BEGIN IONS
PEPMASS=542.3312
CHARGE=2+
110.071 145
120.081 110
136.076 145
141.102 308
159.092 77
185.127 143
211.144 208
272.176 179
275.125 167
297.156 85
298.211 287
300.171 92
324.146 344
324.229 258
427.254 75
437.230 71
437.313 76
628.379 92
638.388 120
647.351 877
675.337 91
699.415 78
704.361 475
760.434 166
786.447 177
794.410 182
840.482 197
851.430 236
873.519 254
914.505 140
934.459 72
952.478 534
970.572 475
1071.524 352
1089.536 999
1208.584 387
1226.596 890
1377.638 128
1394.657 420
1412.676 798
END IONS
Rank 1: LPLLPHEVR(+10.01) (prob. 0.99)
Share of listed intensity explained: 24% | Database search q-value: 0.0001 | Protein's organism: Homo sapiens
Fragment ions: 110.071 = imm(H); 185.127 = y1; 211.144 = b2; 324.229 = b3; 437.313 = b4; 647.351 = y5; 760.434 = y6; 873.519 = y7; 970.572 = y8

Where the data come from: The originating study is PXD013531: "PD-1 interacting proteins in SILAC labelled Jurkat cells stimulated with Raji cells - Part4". The sample analysed here came from Homo sapiens. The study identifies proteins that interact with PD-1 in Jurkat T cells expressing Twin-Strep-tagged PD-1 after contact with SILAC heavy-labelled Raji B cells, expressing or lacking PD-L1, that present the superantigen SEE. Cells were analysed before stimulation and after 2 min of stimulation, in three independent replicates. Conditions of this sample: strain: Jurkat T cells with heavy-labelled Raji B cells; material: PD-1-OST affinity-purified complexes from cell lysate; extract: Strep-Tactin affinity purification. Cleaved with trypsin. Which instrument? Orbitrap Fusion Lumos. Processing: isotope clusters collapsed and converted to charge 1; other peaks left as measured.